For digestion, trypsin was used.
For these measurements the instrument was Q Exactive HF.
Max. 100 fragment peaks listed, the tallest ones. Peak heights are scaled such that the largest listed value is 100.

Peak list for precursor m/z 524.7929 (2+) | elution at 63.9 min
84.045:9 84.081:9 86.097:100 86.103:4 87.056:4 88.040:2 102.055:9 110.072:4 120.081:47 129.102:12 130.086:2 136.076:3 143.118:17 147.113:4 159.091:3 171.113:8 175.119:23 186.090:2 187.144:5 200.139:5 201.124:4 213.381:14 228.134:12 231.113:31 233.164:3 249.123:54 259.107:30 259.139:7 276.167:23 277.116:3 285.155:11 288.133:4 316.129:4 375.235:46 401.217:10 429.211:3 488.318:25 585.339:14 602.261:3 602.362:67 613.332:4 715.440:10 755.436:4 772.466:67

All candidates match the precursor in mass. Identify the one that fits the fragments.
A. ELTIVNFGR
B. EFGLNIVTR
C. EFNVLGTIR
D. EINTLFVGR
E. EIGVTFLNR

Option B.

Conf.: 0.99
Fragment matches: 86.097 (Imm-L/I) | 602.362 (y5) | 772.466 (y7) | 249.123 (a2) | 120.081 (Imm-F) | 375.235 (y3) | 259.107 (b2-H2O) | 488.318 (y4) | 175.119 (y1) | 276.167 (y2) | 143.118 (int. GL-CO) | 585.339 (y5-NH3) | 228.134 (int. LN) | 285.155 (int. GLN) | 715.440 (y6) | 84.045 (Imm-E-H2O) | 102.055 (a1) | 171.113 (int. GL) | 259.139 (y2-NH3) | 200.139 (int. LN-CO) | 316.129 (b3-H2O) | 87.056 (Imm-N) | 755.436 (y7-NH3) | 201.124 (int. VT) | 277.116 (b2) | 429.211 (b4-H2O)